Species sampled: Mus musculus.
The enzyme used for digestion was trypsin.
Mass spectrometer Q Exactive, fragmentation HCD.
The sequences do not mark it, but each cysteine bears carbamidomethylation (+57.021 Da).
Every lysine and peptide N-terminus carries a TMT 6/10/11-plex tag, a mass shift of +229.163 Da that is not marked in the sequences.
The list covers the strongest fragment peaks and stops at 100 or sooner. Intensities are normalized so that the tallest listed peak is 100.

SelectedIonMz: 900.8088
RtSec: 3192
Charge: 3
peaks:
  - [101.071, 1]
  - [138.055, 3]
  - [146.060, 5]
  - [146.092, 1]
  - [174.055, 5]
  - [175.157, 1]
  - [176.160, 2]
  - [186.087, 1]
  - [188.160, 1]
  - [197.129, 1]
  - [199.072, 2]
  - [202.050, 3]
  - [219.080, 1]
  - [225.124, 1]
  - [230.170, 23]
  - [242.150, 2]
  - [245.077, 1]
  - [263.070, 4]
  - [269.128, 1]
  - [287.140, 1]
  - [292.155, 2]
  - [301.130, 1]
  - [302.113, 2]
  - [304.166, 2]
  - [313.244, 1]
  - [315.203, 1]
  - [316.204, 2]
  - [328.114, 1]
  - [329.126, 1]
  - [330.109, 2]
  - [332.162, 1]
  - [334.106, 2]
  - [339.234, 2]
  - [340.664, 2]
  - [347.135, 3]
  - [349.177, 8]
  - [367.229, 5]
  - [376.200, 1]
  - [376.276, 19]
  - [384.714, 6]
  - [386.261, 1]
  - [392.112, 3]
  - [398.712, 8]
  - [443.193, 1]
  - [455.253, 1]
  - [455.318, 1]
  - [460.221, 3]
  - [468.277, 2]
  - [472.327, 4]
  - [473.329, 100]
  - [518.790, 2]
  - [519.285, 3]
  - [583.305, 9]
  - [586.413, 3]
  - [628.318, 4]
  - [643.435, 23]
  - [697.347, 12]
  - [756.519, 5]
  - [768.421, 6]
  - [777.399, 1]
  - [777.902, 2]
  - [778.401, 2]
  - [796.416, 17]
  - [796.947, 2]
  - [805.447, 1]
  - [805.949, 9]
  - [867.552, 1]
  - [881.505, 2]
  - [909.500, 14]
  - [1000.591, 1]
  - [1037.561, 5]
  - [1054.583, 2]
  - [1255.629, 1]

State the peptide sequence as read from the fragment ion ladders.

The precursor, m/z 900.8088 with charge state 3+, has neutral mass 2699.405 Da.

From a start of water plus a proton (19.018), the y ions read from the C-terminal end:
y1 376.276: +357.258 = K(+229.16)
y2 473.329: +97.053 = P
y3 586.413: +113.084 = L/I
y4 643.435: +57.022 = G
y5 756.519: +113.084 = L/I
y7 1000.591: +244.072 = possibly D + E, or M(+15.99) + P (order not shown)
Step from the last y ion to MH+: 1699.82 = a stretch that the mass alone does not identify

b series from the N-terminal end, starting value H+ (1.007):
b1 367.229: +366.222 = H with the terminal +229.16
b2 468.277: +101.048 = T
b3 583.305: +115.028 = D
b4 697.347: +114.042 = N
b5 796.416: +99.069 = V
b6 909.500: +113.084 = L/I
b7 1037.561: +128.061 = Q
b(n) 1255.629: +218.068 = possibly A + M(+15.99), or M + S (order not shown)

Joining the ladders at b 1255.629 and y 1000.591: 445.20 = a stretch that the mass alone does not identify

The steps fix HTDNVLQ[218.068][445.20][244.072]LGLPK, where a mass stands for residues that they leave open. Each L may be isoleucine.

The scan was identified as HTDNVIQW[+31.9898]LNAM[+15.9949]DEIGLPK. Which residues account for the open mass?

W[+31.9898] accounts for the 218.068 gap (calc. 218.069).
LNAM[+15.9949] accounts for the 445.20 gap (calc. 445.200).
DE accounts for the 244.072 gap (calc. 244.070).
Total: 2699.399 Da calculated, 2699.405 Da from the precursor.

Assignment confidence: high
Matched peaks:
  101.071 Imm-Q
  186.087 internal-NA
  219.080 internal-AM[+15.9949]
  230.170 whole tag
  242.150 internal-IQ
  245.077 internal-DE
  263.070 internal-M[+15.9949]D
  292.155 b3++
  304.166 internal-W[+31.9898]L-CO
  332.162 internal-W[+31.9898]L
  334.106 internal-AM[+15.9949]D
  339.234 a1
  340.664 b4-NH3++
  347.135 internal-QW[+31.9898]
  349.177 b4++
  367.229 b1
  376.276 y1
  392.112 internal-M[+15.9949]DE
  398.712 b5++
  455.253 b6++
  455.318 y2-H2O
  460.221 internal-IQW[+31.9898]
  468.277 b2
  473.329 y2
  519.285 b7++
  583.305 b3
  586.413 y3
  628.318 b8++
  643.435 y4
  697.347 b4
  756.519 y5
  768.421 a5
  777.399 b11++
  777.902 b11++ 13C
  778.401 b5-H2O
  796.416 b5
  867.552 y6-H2O
  881.505 a6
  909.500 b6
  1000.591 y7
  1037.561 b7
  1255.629 b8